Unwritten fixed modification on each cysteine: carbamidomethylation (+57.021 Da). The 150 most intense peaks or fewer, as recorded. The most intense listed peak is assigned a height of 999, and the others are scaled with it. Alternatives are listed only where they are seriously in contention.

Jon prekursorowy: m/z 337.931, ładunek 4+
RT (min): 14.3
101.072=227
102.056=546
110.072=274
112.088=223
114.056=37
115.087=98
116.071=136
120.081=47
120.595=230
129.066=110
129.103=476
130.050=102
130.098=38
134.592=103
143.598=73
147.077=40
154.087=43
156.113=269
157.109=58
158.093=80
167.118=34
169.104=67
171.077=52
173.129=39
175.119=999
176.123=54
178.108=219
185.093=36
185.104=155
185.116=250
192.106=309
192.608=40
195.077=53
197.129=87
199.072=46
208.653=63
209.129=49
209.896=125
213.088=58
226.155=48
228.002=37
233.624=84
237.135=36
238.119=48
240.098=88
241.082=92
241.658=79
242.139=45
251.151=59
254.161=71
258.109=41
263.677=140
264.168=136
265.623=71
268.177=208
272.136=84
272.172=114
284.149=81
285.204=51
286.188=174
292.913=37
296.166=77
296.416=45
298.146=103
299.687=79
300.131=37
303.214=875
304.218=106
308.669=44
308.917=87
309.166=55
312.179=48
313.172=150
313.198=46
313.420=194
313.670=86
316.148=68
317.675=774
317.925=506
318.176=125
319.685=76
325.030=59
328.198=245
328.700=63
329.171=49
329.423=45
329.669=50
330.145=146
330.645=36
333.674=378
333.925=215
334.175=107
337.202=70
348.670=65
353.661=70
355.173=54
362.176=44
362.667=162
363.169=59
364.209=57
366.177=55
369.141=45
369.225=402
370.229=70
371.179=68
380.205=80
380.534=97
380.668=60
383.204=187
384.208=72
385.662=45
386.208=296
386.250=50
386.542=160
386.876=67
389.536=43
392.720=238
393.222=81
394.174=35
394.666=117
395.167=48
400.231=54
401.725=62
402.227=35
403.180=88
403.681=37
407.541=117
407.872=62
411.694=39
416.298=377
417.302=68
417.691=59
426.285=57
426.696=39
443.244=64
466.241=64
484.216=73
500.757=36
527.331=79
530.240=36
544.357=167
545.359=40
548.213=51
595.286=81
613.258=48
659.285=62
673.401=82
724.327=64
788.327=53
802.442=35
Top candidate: KRDM[+15.9949]EEQIKR
Est. probability: 99%
Alternative assignments: none in contention
Mods: oxidation on M4 | Calculated mass: 1347.6929 Da | Bond coverage: 9 of 9 | Precursor neutral mass: 1347.695 Da | Residues whose order the peaks leave open: none
Fragment matches:
175.119 y(1)
303.214 y(2)
102.056 immonium E
333.674 precursor-NH3++++
416.298 y(3)
192.106 b(3)-NH3++
328.198 y(5)-H2O++
392.720 y(6)-H2O++
101.072 immonium Q
112.088 immonium R-NH3
333.925 precursor-NH3++++ M+1
268.177 b(2)-NH3
383.204 b(3)-NH3
286.188 y(2)-NH3
544.357 y(4)
330.145 b(5)-NH3++
264.168 y(4)-NH3++
407.541 y(9)+++
394.666 b(6)-NH3++
334.175 precursor-NH3++++ M+2
304.218 y(2) M+1
134.592 b(2)-NH3++
403.180 b(6)++
673.401 y(5)
393.222 y(6)-H2O++ M+1
158.093 y(1)-NH3
527.331 y(4)-NH3
143.598 y(2)-NH3++
384.208 b(3)-NH3 M+1
265.623 b(4)-NH3++
417.302 y(3) M+1
466.241 y(7)-H2O++
208.653 y(3)++
328.700 y(5)-H2O++ M+1
401.725 y(6)++
659.285 b(5)-NH3
407.872 y(9)+++ M+1
157.109 y(1)-H2O
400.231 b(3)
176.123 y(1) M+1
788.327 b(6)-NH3
285.204 b(2)
548.213 internal RDM[+15.9949]E
395.167 b(6)-NH3++ M+1
545.359 y(4) M+1
192.608 b(3)-NH3++ M+1
403.681 b(6)++ M+1
530.240 b(4)-NH3
330.645 b(5)-NH3++ M+1
802.442 y(6)
394.174 b(6)-H2O++
402.227 y(6)++ M+1

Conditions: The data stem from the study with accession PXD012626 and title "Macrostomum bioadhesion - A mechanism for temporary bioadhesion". Origin (species): Macrostomum lignano. The sample: strain: DV1; material: tail tissue; extract: deglycosylated. Enzyme used for proteolysis: Lys-N. The fragmentation method was HCD, and the measurements were made on Q Exactive.